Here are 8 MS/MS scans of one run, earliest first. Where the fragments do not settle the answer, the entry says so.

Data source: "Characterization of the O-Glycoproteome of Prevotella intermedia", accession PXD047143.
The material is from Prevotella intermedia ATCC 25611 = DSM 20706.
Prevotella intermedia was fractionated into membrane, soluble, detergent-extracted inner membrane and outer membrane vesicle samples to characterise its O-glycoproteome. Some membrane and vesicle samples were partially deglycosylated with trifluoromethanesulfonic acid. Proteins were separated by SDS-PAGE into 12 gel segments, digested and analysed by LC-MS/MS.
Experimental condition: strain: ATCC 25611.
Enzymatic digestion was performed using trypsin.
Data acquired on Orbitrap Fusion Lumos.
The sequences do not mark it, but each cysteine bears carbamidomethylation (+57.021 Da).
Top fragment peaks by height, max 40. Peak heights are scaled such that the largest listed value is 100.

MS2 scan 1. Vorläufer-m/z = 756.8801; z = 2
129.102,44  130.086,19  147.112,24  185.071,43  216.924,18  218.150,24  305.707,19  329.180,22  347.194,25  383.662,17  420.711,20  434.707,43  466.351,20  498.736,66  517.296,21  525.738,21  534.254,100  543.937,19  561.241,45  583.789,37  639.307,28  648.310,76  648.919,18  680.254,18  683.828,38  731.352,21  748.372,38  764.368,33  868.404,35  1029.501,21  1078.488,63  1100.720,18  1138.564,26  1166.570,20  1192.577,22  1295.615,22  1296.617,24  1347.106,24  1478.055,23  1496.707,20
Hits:
1. RW[Oxidation]SDGLHQAVEAK [0.70]
Fragment assignments:
129.102,44(y1-18)  130.086,19(y1-17)  147.112,24(y1)  185.071,43(none)  216.924,18(none)  218.150,24(y2)  305.707,19(none)  329.180,22(y3-18)  347.194,25(y3)  383.662,17(none)  420.711,20(none)  434.707,43(b7(2+))  466.351,20(none)  498.736,66(b8(2+))  517.296,21(y5)  525.738,21(b9-17(2+))  534.254,100(b9(2+))  543.937,19(none)  561.241,45(b4)  583.789,37(b10(2+))  639.307,28(b11-18(2+))  648.310,76(b11(2+))  648.919,18(none)  680.254,18(none)  683.828,38(b12(2+))  731.352,21(b6)  748.372,38(precursor-17(2+))  764.368,33(none)  868.404,35(b7)  1029.501,21(none)  1078.488,63(none)  1100.720,18(none)  1138.564,26(none)  1166.570,20(b10)  1192.577,22(none)  1295.615,22(b11)  1296.617,24(b11 iso1)  1347.106,24(none)  1478.055,23(none)  1496.707,20(none)

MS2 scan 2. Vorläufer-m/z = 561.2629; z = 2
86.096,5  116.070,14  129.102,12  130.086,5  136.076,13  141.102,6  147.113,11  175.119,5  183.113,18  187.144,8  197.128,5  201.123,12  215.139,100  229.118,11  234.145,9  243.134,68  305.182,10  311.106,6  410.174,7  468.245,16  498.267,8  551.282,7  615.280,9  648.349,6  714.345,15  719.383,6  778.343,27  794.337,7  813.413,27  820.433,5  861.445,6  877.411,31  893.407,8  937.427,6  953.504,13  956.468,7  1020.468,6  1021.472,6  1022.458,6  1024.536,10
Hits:
1. VEVYM[Dioxidation]YASK [0.90]
Modifications: dioxidation on M5
Explained intensity: 22%
Bond coverage: 7 of 8
Residues the ladder does not order: Y4-M5
Fragment assignments:
86.096,5(none)  116.070,14(none)  129.102,12(y1-18)  130.086,5(y1-17)  136.076,13(immonium Y)  141.102,6(none)  147.113,11(y1)  175.119,5(none)  183.113,18(none)  187.144,8(none)  197.128,5(none)  201.123,12(a2)  215.139,100(none)  229.118,11(b2)  234.145,9(y2)  243.134,68(none)  305.182,10(y3)  311.106,6(none)  410.174,7(none)  468.245,16(y4)  498.267,8(none)  551.282,7(none)  615.280,9(none)  648.349,6(none)  714.345,15(none)  719.383,6(none)  778.343,27(none)  794.337,7(y6)  813.413,27(none)  820.433,5(none)  861.445,6(none)  877.411,31(none)  893.407,8(y7)  937.427,6(none)  953.504,13(none)  956.468,7(none)  1020.468,6(none)  1021.472,6(none)  1022.458,6(y8)  1024.536,10(none)

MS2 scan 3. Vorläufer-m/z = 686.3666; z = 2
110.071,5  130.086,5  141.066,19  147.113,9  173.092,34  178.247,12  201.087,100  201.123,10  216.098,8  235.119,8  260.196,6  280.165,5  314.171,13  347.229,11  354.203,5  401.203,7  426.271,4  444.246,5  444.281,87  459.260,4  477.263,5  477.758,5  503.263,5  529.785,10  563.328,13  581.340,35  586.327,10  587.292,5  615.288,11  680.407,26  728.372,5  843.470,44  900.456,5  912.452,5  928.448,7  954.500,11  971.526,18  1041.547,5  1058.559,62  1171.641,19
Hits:
1. GE[Methyl]LSQYVHPSIK [0.90]
Modifications: methylation on E2
Explained intensity: 87%
Bond coverage: 10 of 11
Residues the ladder does not order: G1-E2
Fragment assignments:
110.071,5(immonium H)  130.086,5(y1-17)  141.066,19(none)  147.113,9(y1)  173.092,34(a2)  178.247,12(none)  201.087,100(b2)  201.123,10(internal LS)  216.098,8(internal SQ)  235.119,8(internal HP)  260.196,6(y2)  280.165,5(none)  314.171,13(b3)  347.229,11(y3)  354.203,5(none)  401.203,7(b4)  426.271,4(y4-18)  444.246,5(none)  444.281,87(y4)  459.260,4(none)  477.263,5(y8-18(2+))  477.758,5(y8-17(2+))  503.263,5(none)  529.785,10(y9(2+))  563.328,13(y5-18)  581.340,35(y5)  586.327,10(y10(2+))  587.292,5(none)  615.288,11(none)  680.407,26(y6)  728.372,5(none)  843.470,44(y7)  900.456,5(a8)  912.452,5(none)  928.448,7(b8)  954.500,11(y8-17)  971.526,18(y8)  1041.547,5(none)  1058.559,62(y9)  1171.641,19(y10)

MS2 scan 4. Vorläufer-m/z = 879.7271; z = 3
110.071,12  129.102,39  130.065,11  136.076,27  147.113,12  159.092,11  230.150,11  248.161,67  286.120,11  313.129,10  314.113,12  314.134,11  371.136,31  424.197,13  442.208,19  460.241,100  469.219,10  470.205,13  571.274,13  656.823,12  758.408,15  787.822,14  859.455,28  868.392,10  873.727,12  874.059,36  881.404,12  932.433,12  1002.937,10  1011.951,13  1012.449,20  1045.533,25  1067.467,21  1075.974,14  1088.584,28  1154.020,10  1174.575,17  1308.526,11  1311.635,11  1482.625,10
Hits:
1. QW[Oxidation]GVQCTGEYTHEWTGLQPDTK [0.75]
Fragment assignments:
110.071,12(immonium H)  129.102,39(y1-18)  130.065,11(none)  136.076,27(immonium Y)  147.113,12(y1)  159.092,11(immonium W)  230.150,11(y2-18)  248.161,67(y2)  286.120,11(none)  313.129,10(b2-18)  314.113,12(b2-17)  314.134,11(internal PDT)  371.136,31(b3-17)  424.197,13(none)  442.208,19(none)  460.241,100(y4)  469.219,10(b4-18)  470.205,13(b4-17)  571.274,13(y5-17)  656.823,12(none)  758.408,15(y7)  787.822,14(b13-18(2+))  859.455,28(y8)  868.392,10(none)  873.727,12(precursor-18(3+))  874.059,36(precursor-17(3+))  881.404,12(y15(2+))  932.433,12(none)  1002.937,10(y17-18(2+))  1011.951,13(y17(2+))  1012.449,20(y17(2+) iso1)  1045.533,25(y9)  1067.467,21(y18-17(2+))  1075.974,14(y18(2+))  1088.584,28(none)  1154.020,10(y20(2+))  1174.575,17(y10)  1308.526,11(b11-18)  1311.635,11(y11)  1482.625,10(none)

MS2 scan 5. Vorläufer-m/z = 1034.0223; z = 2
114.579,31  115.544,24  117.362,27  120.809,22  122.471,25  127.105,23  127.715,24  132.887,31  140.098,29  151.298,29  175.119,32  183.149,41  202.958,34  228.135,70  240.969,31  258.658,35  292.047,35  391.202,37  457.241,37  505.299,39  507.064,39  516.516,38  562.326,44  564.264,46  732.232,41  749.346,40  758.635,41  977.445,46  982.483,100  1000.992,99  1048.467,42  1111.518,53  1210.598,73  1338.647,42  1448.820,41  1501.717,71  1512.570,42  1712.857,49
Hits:
1. INQPIYQVEYQEGGLTSK [0.90]
Modifications: none
Explained intensity: 31%
Bond coverage: 8 of 17
Residues the ladder does not order: I1-N2, Q3-I5, Y10-E12, G14-K18
Fragment assignments:
114.579,31(none)  115.544,24(none)  117.362,27(none)  120.809,22(none)  122.471,25(none)  127.105,23(none)  127.715,24(none)  132.887,31(none)  140.098,29(none)  151.298,29(none)  175.119,32(none)  183.149,41(none)  202.958,34(none)  228.135,70(b2)  240.969,31(none)  258.658,35(none)  292.047,35(none)  391.202,37(none)  457.241,37(none)  505.299,39(y5)  507.064,39(none)  516.516,38(none)  562.326,44(y6)  564.264,46(none)  732.232,41(none)  749.346,40(none)  758.635,41(none)  977.445,46(none)  982.483,100(y9)  1000.992,99(none)  1048.467,42(none)  1111.518,53(y10)  1210.598,73(y11)  1338.647,42(y12)  1448.820,41(none)  1501.717,71(y13)  1512.570,42(none)  1712.857,49(none)

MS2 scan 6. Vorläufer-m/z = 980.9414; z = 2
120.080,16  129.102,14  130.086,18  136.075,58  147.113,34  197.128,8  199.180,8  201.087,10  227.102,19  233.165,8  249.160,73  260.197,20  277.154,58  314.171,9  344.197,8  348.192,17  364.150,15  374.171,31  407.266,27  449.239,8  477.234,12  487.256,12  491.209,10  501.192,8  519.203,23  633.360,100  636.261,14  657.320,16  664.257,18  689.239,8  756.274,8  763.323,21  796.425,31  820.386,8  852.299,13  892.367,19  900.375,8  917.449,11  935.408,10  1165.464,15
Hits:
1. YLAEYVESADYPEFIK with an aluminium ion in place of three protons (+23.958 Da) (unlocalised) [0.90]
Fragment assignments:
120.080,16(immonium F)  129.102,14(y1-18)  130.086,18(y1-17)  136.075,58(immonium Y)  147.113,34(y1)  197.128,8(none)  199.180,8(none)  201.087,10(none)  227.102,19(internal PE)  233.165,8(none)  249.160,73(a2)  260.197,20(y2)  277.154,58(b2)  314.171,9(none)  344.197,8(none)  348.192,17(b3)  364.150,15(none)  374.171,31(internal PEF)  407.266,27(y3)  449.239,8(none)  477.234,12(none)  487.256,12(internal PEFI)  491.209,10(none)  501.192,8(b4)  519.203,23(none)  633.360,100(y5)  636.261,14(a5)  657.320,16(none)  664.257,18(b5)  689.239,8(none)  756.274,8(none)  763.323,21(b6)  796.425,31(y6)  820.386,8(none)  852.299,13(none)  892.367,19(b7)  900.375,8(none)  917.449,11(none)  935.408,10(none)  1165.464,15(b10)

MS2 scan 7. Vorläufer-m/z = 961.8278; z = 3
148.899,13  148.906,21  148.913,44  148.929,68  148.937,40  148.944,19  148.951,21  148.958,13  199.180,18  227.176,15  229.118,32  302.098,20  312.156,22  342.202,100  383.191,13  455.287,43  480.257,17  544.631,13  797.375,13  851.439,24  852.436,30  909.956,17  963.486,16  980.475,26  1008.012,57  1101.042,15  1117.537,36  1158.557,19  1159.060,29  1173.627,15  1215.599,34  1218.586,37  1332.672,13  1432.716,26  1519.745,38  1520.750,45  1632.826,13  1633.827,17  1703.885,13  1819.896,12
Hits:
1. LDILLN[Deamidated]GEPVDALSTLTHESNAVTFGR [0.90]
Modifications: deamidation on N6
Explained intensity: 67%
Bond coverage: 16 of 26
Residues the ladder does not order: L1-D2, G7-E8, P9-V10, T15-L16, S20-V23, T24-R27
Fragment assignments:
148.899,13(none)  148.906,21(none)  148.913,44(none)  148.929,68(none)  148.937,40(none)  148.944,19(none)  148.951,21(none)  148.958,13(none)  199.180,18(internal IL-28)  227.176,15(internal IL)  229.118,32(b2)  302.098,20(internal N[Deamidated]GE)  312.156,22(internal PVD)  342.202,100(b3)  383.191,13(internal GEPV)  455.287,43(b4)  480.257,17(y4)  544.631,13(none)  797.375,13(none)  851.439,24(y8)  852.436,30(y16(2+))  909.956,17(y17(2+))  963.486,16(none)  980.475,26(y9)  1008.012,57(y19(2+))  1101.042,15(y21(2+))  1117.537,36(y10)  1158.557,19(y22(2+))  1159.060,29(y22(2+) iso1)  1173.627,15(none)  1215.599,34(none)  1218.586,37(y11)  1332.672,13(none)  1432.716,26(y13)  1519.745,38(y14)  1520.750,45(y14 iso1)  1632.826,13(y15)  1633.827,17(y15 iso1)  1703.885,13(y16)  1819.896,12(none)

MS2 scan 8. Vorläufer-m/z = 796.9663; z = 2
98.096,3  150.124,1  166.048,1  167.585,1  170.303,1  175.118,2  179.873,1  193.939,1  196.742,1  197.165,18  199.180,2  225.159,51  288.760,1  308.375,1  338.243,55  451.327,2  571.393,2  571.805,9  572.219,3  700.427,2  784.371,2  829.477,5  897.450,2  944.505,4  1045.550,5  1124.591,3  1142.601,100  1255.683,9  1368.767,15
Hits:
1. [Delta:H(2)C(2)]-VVLIPTDEEIVIAR [0.80]
Fragment assignments:
98.096,3(a1)  150.124,1(none)  166.048,1(none)  167.585,1(none)  170.303,1(none)  175.118,2(y1)  179.873,1(none)  193.939,1(none)  196.742,1(none)  197.165,18(a2)  199.180,2(none)  225.159,51(b2)  288.760,1(none)  308.375,1(none)  338.243,55(b3)  451.327,2(b4)  571.393,2(y5)  571.805,9(y10(2+))  572.219,3(internal PTDEE)  700.427,2(y6)  784.371,2(none)  829.477,5(y7)  897.450,2(none)  944.505,4(y8)  1045.550,5(y9)  1124.591,3(y10-18)  1142.601,100(y10)  1255.683,9(y11)  1368.767,15(y12)